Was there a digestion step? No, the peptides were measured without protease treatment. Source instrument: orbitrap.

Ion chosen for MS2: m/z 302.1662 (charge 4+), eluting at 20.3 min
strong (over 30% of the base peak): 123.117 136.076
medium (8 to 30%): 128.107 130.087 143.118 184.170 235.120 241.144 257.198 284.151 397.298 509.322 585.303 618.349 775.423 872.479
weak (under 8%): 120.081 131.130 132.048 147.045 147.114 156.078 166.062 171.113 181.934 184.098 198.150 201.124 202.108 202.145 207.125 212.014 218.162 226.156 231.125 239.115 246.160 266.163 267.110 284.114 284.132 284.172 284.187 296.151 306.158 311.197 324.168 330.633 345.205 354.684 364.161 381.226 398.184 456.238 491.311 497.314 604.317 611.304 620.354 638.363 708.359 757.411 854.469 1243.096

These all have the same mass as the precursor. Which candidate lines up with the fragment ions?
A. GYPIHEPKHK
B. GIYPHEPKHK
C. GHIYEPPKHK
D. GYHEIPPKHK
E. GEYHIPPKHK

Best fit: B
The matched b and y ions number 5 for A, 7 for B, 3 for C, 3 for D and 3 for E.

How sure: 99%
Matched peaks: y1-NH3 = 130.087; Y immonium = 136.076; a2 = 143.118; y1 = 147.114; b2 = 171.113; y2-H2O = 266.163; y2 = 284.172; internal-PHE = 364.161; internal-YPH = 398.184; y4-H2O = 491.311; y4 = 509.322; y5-H2O = 620.354; y5 = 638.363; y6-H2O = 757.411; y6 = 775.423; y7-H2O = 854.469; y7 = 872.479